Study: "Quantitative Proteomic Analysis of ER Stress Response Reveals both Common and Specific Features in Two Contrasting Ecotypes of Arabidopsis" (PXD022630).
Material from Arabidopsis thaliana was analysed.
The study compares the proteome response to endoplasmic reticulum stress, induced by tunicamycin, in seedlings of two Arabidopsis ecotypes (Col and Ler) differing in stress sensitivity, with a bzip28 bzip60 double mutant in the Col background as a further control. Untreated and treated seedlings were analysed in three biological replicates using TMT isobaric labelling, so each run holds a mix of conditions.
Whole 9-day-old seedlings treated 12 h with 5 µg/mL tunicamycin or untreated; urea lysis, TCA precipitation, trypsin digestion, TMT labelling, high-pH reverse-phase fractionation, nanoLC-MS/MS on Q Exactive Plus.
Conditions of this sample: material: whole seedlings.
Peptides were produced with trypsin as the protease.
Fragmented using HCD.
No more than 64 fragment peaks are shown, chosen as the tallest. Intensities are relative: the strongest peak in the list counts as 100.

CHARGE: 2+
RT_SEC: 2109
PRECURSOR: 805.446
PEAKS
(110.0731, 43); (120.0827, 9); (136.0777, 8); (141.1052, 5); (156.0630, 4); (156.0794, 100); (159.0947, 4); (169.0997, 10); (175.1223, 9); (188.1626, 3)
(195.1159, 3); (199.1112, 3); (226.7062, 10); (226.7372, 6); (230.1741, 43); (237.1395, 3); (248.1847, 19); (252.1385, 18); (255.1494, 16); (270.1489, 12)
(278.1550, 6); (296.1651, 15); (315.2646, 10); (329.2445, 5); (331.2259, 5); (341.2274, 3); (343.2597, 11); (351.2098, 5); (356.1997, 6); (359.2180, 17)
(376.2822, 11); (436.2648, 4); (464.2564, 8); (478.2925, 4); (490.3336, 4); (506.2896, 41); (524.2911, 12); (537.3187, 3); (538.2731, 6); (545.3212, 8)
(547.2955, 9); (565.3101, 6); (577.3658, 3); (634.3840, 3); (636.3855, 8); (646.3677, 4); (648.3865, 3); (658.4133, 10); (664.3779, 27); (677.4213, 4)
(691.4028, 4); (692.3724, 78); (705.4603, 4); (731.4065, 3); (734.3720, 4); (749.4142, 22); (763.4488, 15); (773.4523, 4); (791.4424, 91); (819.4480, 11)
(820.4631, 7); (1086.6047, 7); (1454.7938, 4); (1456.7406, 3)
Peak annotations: 156.0794 (y1+) | 255.1494 (y2+) | 356.1997 (y3+) | 524.2911 (y5+) | 819.4480 (y8+) | 359.2180 (b1+) | 506.2896 (b2+) | 692.3724 (b3+) | 791.4424 (b4+) | 1086.6047 (b7+) | 237.1395 (y2-H2O+) | 331.2259 (a1+) | 478.2925 (a2+) | 664.3779 (a3+) | 763.4488 (a4+) | 141.1052 (int. PA-CO) | 169.0997 (int. PA) | 195.1159 (int. PP) | 199.1112 (int. PT) | 252.1385 (int. TPA-H2O) | 270.1489 (int. TPA) | 278.1550 (int. PPT-H2O) | 296.1651 (int. PPT) | 464.2564 (int. PPTPA) | 565.3101 (int. PPTPAT) | 110.0731 (imm. H) | 120.0827 (imm. F) | 159.0947 (imm. W) | 230.1741 (intact tag) | 820.4631 (y8+ isotope)
Proposed sequence: (+229.16)-EFWVPPTPATVH - 0.99
Calculated monoisotopic mass: 1608.8503 Da
Matched intensity: 74%
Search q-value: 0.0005
Precursor neutral mass: 1608.877 Da
Residues whose order the peaks leave open: P5-T7, P8-A9